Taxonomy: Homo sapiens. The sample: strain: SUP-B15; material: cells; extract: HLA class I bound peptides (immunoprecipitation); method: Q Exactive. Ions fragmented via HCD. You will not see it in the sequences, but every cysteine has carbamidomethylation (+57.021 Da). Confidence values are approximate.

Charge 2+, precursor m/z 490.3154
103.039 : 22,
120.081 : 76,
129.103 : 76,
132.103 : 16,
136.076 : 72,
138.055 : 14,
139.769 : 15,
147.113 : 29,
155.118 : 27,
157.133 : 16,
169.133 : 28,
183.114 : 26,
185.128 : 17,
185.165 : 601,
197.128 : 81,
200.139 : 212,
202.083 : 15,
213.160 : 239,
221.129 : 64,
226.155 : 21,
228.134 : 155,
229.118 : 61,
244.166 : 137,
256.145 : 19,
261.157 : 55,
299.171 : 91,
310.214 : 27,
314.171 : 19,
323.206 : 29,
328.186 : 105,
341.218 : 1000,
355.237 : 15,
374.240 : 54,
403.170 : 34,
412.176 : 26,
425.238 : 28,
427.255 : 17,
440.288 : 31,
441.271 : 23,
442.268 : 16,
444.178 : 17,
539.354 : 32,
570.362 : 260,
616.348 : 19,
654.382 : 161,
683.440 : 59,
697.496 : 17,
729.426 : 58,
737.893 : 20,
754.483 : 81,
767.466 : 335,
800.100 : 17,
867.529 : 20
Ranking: {"LVIDVVPPK": "99%"}
Mods: none
Formula: C47H82N10O12
Theoretical neutral mass: 978.6114 Da
Error: +5.0 ppm
Matched intensity: 64%
Backbone bonds with an ion: 7 of 8
Peaks accounted for:
y1-18: 129.10
y1: 147.11
int VP-28: 169.13
a2: 185.17
int VP: 197.13
b2: 213.16
y2-18: 226.16
int ID: 229.12
y2: 244.17
int DVV: 314.17
y3-18: 323.21
int VID: 328.19
y3: 341.22
int VIDV: 427.26
y4: 440.29
b4: 441.27
y5: 539.35
y6: 654.38
y7: 767.47